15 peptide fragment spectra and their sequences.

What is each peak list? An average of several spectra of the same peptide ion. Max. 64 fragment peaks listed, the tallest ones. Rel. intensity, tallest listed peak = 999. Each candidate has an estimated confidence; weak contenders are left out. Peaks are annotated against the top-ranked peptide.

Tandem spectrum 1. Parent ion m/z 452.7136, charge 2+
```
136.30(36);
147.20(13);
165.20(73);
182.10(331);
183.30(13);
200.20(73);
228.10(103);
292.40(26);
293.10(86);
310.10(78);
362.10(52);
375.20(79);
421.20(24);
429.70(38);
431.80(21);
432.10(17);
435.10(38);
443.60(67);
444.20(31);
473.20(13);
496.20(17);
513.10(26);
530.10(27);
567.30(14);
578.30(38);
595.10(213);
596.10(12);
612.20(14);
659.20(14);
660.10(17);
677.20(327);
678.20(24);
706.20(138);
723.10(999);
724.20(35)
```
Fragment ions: 723.10 -> b6+, 182.10 -> y1+, 677.20 -> y5+, 595.10 -> b5+, 706.20 -> b6-NH3+, 228.10 -> b2+, 293.10 -> y2-NH3+, 375.20 -> b3+, 310.10 -> y2+, 200.20 -> a2+, 443.60 -> prec-H2O++, 578.30 -> b5-NH3+, 724.20 -> b6+ isotope, 530.10 -> y4+, 513.10 -> y4-NH3+, 678.20 -> y5+ isotope, 432.10 -> b4+, 473.20 -> y3+, 596.10 -> b5+ isotope
Hits:
#1 NIFGYQY - 99%
Intensity explained: 86% | Source protein: Tryptophanase (tnaA, P0A853)

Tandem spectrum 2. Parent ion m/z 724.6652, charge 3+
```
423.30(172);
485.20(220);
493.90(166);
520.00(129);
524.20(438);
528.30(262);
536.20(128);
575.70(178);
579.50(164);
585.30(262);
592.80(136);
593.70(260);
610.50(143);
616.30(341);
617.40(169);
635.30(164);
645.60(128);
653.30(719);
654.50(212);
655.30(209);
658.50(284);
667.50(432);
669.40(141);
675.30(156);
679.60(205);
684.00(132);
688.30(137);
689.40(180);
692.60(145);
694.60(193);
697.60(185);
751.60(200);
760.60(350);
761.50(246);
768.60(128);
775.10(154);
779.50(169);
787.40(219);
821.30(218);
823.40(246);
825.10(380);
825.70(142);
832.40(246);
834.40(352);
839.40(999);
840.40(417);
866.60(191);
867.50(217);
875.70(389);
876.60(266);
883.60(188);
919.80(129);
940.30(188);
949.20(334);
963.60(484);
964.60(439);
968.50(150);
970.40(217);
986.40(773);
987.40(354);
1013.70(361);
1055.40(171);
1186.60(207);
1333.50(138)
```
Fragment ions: 839.40 -> y6+, 986.40 -> y7+, 653.30 -> y5+, 524.20 -> y4+, 667.50 -> b12++, 840.40 -> y6+ isotope, 875.70 -> b15++, 825.10 -> b14++, 1013.70 -> b17++, 987.40 -> y7+ isotope, 760.60 -> b13++, 949.20 -> b16++, 658.50 -> b12-H2O++, 528.30 -> b10-H2O++, 593.70 -> b11++, 821.30 -> y6-H2O+, 867.50 -> y14++, 1186.60 -> b11+, 423.30 -> y3+, 493.90 -> y7++, 635.30 -> y5-H2O+, 968.50 -> y7-H2O+, 669.40 -> b6+, 1333.50 -> b12+
Hits:
#1 VAMHMVSSETLFWETM[Oxidation]EK - 99%
Intensity explained: 51% | Source protein: ATP phosphoribosyltransferase (hisG, P60757)

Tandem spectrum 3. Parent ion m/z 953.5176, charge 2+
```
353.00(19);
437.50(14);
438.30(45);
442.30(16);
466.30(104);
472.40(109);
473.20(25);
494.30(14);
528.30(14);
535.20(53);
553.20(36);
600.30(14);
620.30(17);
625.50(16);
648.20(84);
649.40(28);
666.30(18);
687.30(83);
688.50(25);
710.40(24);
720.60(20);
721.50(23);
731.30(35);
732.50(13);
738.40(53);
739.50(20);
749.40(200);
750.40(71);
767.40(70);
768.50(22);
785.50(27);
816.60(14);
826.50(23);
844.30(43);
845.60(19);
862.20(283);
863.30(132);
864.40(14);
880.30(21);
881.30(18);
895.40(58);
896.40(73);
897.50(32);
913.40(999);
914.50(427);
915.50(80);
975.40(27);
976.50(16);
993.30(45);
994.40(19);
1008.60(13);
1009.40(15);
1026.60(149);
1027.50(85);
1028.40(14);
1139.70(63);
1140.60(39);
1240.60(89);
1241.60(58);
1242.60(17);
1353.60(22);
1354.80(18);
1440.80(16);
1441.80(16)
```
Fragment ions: 913.40 -> y9+, 914.50 -> y9+ isotope, 749.40 -> b8-H2O+, 1026.60 -> y10+, 472.40 -> y5+, 466.30 -> b5+, 1240.60 -> y12+, 1027.50 -> y10+ isotope, 648.20 -> b7-H2O+, 687.30 -> y7+, 896.40 -> y9-NH3+, 767.40 -> b8+, 1139.70 -> y11+, 1241.60 -> y12+ isotope, 895.40 -> y9-H2O+, 535.20 -> b6-H2O+, 438.30 -> a5+, 1140.60 -> y11+ isotope, 553.20 -> b6+, 897.50 -> y9-NH3+ isotope, 473.20 -> y5+ isotope, 768.50 -> b8+ isotope, 1353.60 -> y13+
Hits:
#1 Q[Gln->pyro-Glu]GSPLSLTLIPESKPGNGK - 99%
Intensity explained: 68% | Source protein: Regulator of sigma-E protease RseP (rseP, P0AEH1)

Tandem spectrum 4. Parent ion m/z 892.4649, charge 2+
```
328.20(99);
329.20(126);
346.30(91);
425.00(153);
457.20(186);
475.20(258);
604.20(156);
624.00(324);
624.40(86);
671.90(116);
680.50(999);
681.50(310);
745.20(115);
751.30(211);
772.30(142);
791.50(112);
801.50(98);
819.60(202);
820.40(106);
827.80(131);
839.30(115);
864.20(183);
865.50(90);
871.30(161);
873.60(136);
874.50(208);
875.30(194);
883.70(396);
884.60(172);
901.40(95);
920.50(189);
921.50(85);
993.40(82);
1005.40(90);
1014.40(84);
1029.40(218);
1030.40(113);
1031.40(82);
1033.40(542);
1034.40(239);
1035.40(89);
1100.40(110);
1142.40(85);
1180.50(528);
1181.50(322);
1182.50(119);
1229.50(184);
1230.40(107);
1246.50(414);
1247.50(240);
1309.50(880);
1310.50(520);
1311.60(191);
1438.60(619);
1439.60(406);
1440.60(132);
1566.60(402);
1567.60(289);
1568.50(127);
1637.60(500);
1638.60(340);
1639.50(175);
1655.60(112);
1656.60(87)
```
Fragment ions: 680.50 -> y11++, 1309.50 -> b11+, 1438.60 -> b12+, 1033.40 -> b9+, 1180.50 -> b10+, 1310.50 -> b11+ isotope, 1637.60 -> b14+, 1246.50 -> y10+, 1439.60 -> b12+ isotope, 1566.60 -> b13+, 883.70 -> prec-H2O++, 1638.60 -> b14+ isotope, 624.00 -> y10++, 1181.50 -> b10+ isotope, 1567.60 -> b13+ isotope, 475.20 -> y4+, 1247.50 -> y10+ isotope, 1034.40 -> b9+ isotope, 751.30 -> y6+, 920.50 -> b8+, 457.20 -> y4-H2O+, 1229.50 -> y10-NH3+, 864.20 -> y7+, 604.20 -> y5+, 425.00 -> b4+, 791.50 -> b7+, 1230.40 -> y10-NH3+ isotope, 328.20 -> y3-H2O+, 801.50 -> y13++, 346.30 -> y3+, 921.50 -> b8+ isotope, 993.40 -> y8+
Hits:
#1 Q[Gln->pyro-Glu]ALELPRELFEEQAK - 99%
Intensity explained: 70% | Source protein: Trigger factor (tig, P0A850)

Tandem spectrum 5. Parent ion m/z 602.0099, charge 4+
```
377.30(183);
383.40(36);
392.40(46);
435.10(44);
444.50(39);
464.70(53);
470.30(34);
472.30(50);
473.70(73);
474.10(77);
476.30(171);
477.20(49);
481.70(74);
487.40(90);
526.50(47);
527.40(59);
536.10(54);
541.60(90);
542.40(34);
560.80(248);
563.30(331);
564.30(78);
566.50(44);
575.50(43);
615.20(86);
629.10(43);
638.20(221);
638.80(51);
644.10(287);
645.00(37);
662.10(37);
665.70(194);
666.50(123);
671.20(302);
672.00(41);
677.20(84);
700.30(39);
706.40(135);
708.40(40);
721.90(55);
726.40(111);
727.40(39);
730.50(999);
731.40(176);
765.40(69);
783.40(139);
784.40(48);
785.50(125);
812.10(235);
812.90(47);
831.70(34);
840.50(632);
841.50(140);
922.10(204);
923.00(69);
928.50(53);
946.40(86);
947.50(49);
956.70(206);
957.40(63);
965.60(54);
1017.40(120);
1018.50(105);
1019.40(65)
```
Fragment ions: 730.50 -> b11++, 840.50 -> b13++, 563.30 -> y5+, 671.20 -> y16+++, 644.10 -> b15+++, 560.80 -> b13+++, 812.10 -> b12++, 922.10 -> b14++, 377.30 -> y3+, 476.30 -> y4+, 783.40 -> y7+, 726.40 -> y6+, 487.40 -> b11+++, 615.20 -> b14+++, 946.40 -> y8+, 677.20 -> y11++ or b16+++, 564.30 -> y5+ isotope, 765.40 -> y7-H2O+, 965.60 -> b15++, 947.50 -> y8+ isotope, 477.20 -> y4+ isotope, 784.40 -> y7+ isotope, 708.40 -> y6-H2O+, 727.40 -> y6+ isotope
Hits:
#1 RHTHDDYQNYEYGYSVSDR - 99%
Intensity explained: 60% | Source protein: tRNA hydroxylation protein P (trhP, P76403)

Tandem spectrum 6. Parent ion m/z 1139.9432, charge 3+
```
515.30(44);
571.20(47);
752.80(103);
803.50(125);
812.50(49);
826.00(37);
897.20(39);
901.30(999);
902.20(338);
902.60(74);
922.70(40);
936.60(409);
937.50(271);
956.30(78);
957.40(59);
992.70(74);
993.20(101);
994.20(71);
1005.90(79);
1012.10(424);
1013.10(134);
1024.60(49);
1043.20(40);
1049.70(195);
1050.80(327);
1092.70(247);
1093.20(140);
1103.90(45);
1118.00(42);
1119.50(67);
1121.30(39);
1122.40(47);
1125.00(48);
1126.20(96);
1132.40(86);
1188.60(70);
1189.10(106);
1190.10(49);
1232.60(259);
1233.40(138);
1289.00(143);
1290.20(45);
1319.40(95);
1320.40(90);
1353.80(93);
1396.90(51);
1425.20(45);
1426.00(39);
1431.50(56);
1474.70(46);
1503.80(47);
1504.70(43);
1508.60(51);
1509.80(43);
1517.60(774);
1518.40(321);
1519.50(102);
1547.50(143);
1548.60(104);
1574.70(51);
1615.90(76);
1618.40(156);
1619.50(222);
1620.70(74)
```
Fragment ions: 901.30 -> y18++, 1517.60 -> y30++, 1012.10 -> y30+++, 936.60 -> y19++, 1050.80 -> y21++, 1232.60 -> y12-H2O+ or y24++, 1092.70 -> y32+++, 1049.70 -> y31+++, 1289.00 -> y25++, 1189.10 -> y23++, 752.80 -> y15++, 993.20 -> y20++, 1132.40 -> y22++, 1396.90 -> y27++, 1024.60 -> b10-H2O+, 1503.80 -> y15+, 1425.20 -> y28++, 515.30 -> y5+, 1504.70 -> y15+ isotope
Hits:
#1 [Acetyl]-TQLPSGSELSLYDIAPVTPGVAVDLSHIPTAVK - 90%
Intensity explained: 52% | Source protein: Malate dehydrogenase (mdh, P61889)

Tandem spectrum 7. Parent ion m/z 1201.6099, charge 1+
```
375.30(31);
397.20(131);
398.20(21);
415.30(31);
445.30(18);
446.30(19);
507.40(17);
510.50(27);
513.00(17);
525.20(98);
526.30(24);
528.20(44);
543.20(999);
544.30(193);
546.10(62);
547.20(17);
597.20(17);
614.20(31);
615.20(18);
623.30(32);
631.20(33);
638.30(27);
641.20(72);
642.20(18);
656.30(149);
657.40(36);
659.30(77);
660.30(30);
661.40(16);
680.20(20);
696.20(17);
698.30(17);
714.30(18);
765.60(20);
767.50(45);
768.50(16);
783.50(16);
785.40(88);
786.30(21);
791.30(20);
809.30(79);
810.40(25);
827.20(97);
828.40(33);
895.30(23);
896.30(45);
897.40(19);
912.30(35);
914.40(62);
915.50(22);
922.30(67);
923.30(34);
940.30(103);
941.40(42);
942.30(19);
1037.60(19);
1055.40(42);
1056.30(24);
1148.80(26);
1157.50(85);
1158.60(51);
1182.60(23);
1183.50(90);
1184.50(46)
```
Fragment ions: 543.20 -> y5+, 544.30 -> y5+ isotope, 656.30 -> y6+, 940.30 -> b8+, 525.20 -> y5-H2O+, 827.20 -> b7+, 1183.50 -> prec-H2O+, 785.40 -> y7+, 809.30 -> b7-H2O+, 641.20 -> b5-H2O+, 914.40 -> y8+, 941.40 -> b8+ isotope, 657.40 -> y6+ isotope, 810.40 -> b7-H2O+ isotope, 526.30 -> y5-H2O+ isotope, 915.50 -> y8+ isotope, 786.30 -> y7+ isotope
Hits:
#1 TWEEIPALDK - 99%
Intensity explained: 59% | Source protein: Maltose/maltodextrin-binding periplasmic protein (malE, P0AEX9)

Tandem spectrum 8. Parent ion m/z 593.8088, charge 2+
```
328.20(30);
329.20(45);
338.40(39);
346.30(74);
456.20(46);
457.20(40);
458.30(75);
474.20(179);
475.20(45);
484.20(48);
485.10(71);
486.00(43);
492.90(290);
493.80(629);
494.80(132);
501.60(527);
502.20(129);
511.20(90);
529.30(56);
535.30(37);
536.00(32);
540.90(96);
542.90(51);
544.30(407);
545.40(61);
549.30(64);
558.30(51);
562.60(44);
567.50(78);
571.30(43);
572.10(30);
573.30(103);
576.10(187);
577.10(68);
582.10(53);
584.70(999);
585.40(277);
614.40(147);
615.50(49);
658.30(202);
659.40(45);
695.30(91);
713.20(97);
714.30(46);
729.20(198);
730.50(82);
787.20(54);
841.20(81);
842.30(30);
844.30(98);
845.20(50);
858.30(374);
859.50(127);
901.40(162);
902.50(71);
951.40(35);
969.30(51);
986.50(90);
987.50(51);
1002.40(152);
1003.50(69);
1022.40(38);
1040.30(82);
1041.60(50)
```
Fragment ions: 584.70 -> prec-H2O++, 493.80 -> y7++, 501.60 -> y3+, 544.30 -> y8++, 858.30 -> y6+, 729.20 -> y5+, 614.40 -> y4+, 573.30 -> b5+, 986.50 -> y7+, 458.30 -> b4+, 987.50 -> y7+ isotope, 615.50 -> y4+ isotope, 484.20 -> y3-NH3+, 329.20 -> b3+
Hits:
#1 VTKEDLYYR - 99%
Intensity explained: 47% | Source protein: Peptidyl-lysine N-acetyltransferase PatZ (patZ, P76594)

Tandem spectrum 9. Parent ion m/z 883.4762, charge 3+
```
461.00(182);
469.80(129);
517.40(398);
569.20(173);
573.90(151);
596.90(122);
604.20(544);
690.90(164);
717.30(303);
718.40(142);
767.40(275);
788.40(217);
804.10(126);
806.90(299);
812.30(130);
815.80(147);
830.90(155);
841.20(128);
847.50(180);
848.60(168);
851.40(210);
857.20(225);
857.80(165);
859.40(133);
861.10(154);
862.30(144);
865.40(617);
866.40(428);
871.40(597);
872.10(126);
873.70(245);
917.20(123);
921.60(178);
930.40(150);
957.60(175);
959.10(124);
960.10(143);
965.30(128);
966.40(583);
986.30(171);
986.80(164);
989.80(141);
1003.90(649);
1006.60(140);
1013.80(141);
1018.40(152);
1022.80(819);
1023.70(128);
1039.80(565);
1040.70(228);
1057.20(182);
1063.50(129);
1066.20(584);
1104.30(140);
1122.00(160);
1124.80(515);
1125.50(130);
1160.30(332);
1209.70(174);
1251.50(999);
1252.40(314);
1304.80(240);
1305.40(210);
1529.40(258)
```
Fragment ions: 1251.50 -> b23++, 1022.80 -> b19++, 1066.20 -> b20++, 966.40 -> b18++, 604.20 -> y5+, 517.40 -> y4+, 717.30 -> y6+, 806.90 -> b15-H2O++, 788.40 -> y7+, 957.60 -> b18-H2O++, 1122.00 -> b21-H2O++, 1018.40 -> y9+, 815.80 -> b15++, 718.40 -> y6+ isotope, 1063.50 -> y19++ or a10+
Hits:
#1 Q[Gln->pyro-Glu]QAIVDLLLNHTSLTTEALSEQLK - 90%
Intensity explained: 34% | Source protein: L-fucose operon activator (fucR, P0ACK8)

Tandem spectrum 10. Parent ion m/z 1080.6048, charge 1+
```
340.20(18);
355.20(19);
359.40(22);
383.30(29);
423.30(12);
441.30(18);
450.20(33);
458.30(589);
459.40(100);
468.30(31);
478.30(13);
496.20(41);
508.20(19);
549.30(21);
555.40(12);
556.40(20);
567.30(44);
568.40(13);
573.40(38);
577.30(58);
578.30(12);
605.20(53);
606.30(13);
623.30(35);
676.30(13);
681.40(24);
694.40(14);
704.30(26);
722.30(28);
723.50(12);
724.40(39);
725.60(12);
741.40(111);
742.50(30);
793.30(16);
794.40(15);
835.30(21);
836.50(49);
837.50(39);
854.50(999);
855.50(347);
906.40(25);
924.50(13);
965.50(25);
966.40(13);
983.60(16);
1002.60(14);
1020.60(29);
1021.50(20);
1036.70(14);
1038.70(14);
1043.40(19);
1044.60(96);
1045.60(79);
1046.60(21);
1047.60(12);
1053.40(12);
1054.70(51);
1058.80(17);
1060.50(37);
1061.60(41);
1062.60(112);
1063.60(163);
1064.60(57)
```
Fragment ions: 854.50 -> y8+, 458.30 -> y4+, 855.50 -> y8+ isotope, 1063.60 -> prec-NH3+, 1062.60 -> prec-H2O+, 741.40 -> y7+, 459.40 -> y4+ isotope, 742.50 -> y7+ isotope
Hits:
#1 PEIPADVLAR - 99%
Intensity explained: 62% | Source protein: Ribosomal protein S12 methylthiotransferase accessory factor YcaO (ycaO, P75838)

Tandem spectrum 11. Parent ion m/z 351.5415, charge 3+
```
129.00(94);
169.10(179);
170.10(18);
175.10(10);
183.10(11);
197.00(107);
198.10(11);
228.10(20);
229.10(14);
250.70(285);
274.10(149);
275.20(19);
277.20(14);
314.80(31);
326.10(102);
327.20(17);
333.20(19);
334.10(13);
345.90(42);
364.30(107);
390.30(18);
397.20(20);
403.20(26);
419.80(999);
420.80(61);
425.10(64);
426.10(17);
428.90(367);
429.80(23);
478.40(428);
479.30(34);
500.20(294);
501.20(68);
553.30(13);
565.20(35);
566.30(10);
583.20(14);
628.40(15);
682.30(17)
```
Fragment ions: 419.80 -> y7-H2O++, 478.40 -> y8++, 428.90 -> y7++, 500.20 -> y4+, 250.70 -> y4++, 169.10 -> a2+, 274.10 -> y2+, 197.00 -> b2+, 364.30 -> y6++, 326.10 -> b3+, 501.20 -> y4+ isotope, 425.10 -> b4+, 314.80 -> y5++, 403.20 -> y3+, 426.10 -> b4+ isotope, 553.30 -> b5+
Hits:
#1 PVEVKPEVR - 99%
Intensity explained: 85% | Source protein: Autonomous glycyl radical cofactor (grcA, P68066)

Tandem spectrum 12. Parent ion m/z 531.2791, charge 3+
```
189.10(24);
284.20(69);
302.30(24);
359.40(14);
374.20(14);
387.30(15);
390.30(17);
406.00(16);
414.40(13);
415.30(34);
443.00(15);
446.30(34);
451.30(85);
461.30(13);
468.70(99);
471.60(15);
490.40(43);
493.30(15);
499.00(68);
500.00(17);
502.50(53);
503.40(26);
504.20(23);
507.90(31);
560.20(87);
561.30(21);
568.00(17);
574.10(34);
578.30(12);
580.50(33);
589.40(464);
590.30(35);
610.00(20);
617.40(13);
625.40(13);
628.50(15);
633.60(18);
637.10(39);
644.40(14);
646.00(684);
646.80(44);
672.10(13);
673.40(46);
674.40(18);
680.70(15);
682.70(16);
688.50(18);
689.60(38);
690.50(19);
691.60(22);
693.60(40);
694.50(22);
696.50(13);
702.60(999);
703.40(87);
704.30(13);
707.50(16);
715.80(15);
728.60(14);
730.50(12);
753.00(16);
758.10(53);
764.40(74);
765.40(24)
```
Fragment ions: 702.60 -> y12++, 646.00 -> y11++, 589.40 -> y10++, 468.70 -> y12+++, 560.20 -> y5+, 451.30 -> y8++, 764.40 -> y7+, 284.20 -> b3-H2O+, 673.40 -> b6-H2O+, 446.30 -> y4+, 415.30 -> b4+, 302.30 -> b3+, 765.40 -> y7+ isotope, 189.10 -> b2+, 691.60 -> b6+, 561.30 -> y5+ isotope, 674.40 -> b6-H2O+ isotope
Hits:
#1 STLLYLHGFNSSPR - 99%
Intensity explained: 71% | Source protein: Esterase YqiA (yqiA, P0A8Z7)

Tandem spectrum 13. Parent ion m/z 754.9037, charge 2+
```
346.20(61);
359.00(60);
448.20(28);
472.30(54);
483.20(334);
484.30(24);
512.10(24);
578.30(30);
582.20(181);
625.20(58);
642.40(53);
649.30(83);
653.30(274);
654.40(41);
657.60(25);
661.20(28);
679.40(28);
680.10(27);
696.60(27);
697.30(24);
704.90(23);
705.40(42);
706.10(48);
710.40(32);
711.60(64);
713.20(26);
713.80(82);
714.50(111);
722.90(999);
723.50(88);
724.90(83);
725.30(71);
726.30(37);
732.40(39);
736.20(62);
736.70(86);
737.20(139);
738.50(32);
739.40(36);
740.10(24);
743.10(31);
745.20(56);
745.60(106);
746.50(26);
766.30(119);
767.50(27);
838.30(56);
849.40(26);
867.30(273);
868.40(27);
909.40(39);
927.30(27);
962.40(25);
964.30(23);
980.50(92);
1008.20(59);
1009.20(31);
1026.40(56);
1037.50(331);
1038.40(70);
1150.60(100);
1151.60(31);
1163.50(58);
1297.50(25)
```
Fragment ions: 483.20 -> y4+, 1037.50 -> y10+, 653.30 -> y6+, 867.30 -> y8+, 582.20 -> y5+, 766.30 -> y7+, 745.60 -> prec-H2O++, 1150.60 -> y11+, 980.50 -> y9+, 649.30 -> y12++, 725.30 -> b7-H2O+, 1038.40 -> y10+ isotope, 346.20 -> y3+, 359.00 -> b3+, 1163.50 -> b11+, 625.20 -> b6-NH3+, 838.30 -> b8-H2O+, 1026.40 -> b10+, 654.40 -> y6+ isotope, 909.40 -> b9-H2O+, 1151.60 -> y11+ isotope, 868.40 -> y8+ isotope, 849.40 -> y8-H2O+, 962.40 -> y9-H2O+, 484.30 -> y4+ isotope, 512.10 -> b5-NH3+
Hits:
#1 PNM[Oxidation]IGLTIAVHNGR - 99%
Intensity explained: 49% | Source protein: Small ribosomal subunit protein uS19 (rpsS, P0A7U3)

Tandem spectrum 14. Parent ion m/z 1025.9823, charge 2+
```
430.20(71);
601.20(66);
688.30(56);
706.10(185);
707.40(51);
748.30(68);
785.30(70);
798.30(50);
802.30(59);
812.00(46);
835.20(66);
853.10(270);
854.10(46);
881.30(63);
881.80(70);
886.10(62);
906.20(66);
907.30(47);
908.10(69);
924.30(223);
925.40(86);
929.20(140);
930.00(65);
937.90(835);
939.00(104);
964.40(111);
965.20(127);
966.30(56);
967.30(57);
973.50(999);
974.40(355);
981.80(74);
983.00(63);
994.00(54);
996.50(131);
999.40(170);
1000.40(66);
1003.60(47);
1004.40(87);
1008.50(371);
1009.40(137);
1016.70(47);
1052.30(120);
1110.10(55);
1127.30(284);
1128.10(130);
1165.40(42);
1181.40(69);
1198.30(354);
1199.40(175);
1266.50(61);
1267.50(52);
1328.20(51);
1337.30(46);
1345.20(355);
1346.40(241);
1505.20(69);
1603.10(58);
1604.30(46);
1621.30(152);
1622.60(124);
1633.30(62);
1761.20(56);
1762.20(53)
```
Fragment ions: 1345.20 -> b12+, 1198.30 -> b11+, 1127.30 -> b10+, 853.10 -> y7+, 924.30 -> y8+, 706.10 -> y6+, 1199.40 -> b11+ isotope, 999.40 -> b9+, 1621.30 -> y14+, 1052.30 -> y9+, 925.40 -> y8+ isotope, 430.20 -> b4+, 785.30 -> b7+, 1181.40 -> b11-NH3+, 1000.40 -> b9+ isotope, 906.20 -> y8-H2O+, 835.20 -> y7-H2O+, 886.10 -> b8+, 1266.50 -> y11+, 1267.50 -> y11+ isotope, 1016.70 -> prec-H2O++, 854.10 -> y7+ isotope, 1165.40 -> y10+
Hits:
#1 QIGMPEETLQAFC[Carbamidomethyl]QQLAS - 99%
Intensity explained: 36% | Source protein: Hydroxycarboxylate dehydrogenase B (hcxB, P30178)

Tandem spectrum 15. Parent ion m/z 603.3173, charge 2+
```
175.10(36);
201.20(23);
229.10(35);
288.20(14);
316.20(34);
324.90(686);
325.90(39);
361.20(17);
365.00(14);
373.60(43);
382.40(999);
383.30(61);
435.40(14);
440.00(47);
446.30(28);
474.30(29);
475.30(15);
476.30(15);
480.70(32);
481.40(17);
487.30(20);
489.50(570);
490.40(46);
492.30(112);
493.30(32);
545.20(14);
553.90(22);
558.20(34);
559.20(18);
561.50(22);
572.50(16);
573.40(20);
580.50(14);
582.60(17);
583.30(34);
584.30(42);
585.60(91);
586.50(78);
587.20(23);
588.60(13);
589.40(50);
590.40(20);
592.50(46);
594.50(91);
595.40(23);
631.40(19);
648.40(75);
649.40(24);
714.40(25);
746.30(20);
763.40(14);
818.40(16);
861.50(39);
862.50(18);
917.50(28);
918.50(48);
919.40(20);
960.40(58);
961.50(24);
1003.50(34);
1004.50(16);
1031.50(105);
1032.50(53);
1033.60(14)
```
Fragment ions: 382.40 -> y6++, 324.90 -> y5++, 489.50 -> y8++, 492.30 -> y4+, 1031.50 -> b9+, 594.50 -> prec-H2O++, 648.40 -> y5+, 960.40 -> y8-NH3+, 1032.50 -> b9+ isotope, 918.50 -> b8+, 861.50 -> y7-NH3+, 175.10 -> y1+, 229.10 -> b2+, 558.20 -> b5+, 1003.50 -> a9+, 493.30 -> y4+ isotope, 474.30 -> y4-H2O+, 714.40 -> b6+, 649.40 -> y5+ isotope, 961.50 -> y8-NH3+ isotope, 201.20 -> a2+, 553.90 -> y9++, 746.30 -> y6-NH3+, 919.40 -> b8+ isotope, 862.50 -> y7-NH3+ isotope, 288.20 -> y2+
Hits:
#1 VEVDDRGFIR - 99%
Intensity explained: 75% | Source protein: Dihydrolipoyl dehydrogenase (lpdA, P0A9P0)

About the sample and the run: Sample origin: Escherichia coli. Fragmentation = CID. MS2 resolution: low (0.5 m/z tolerance).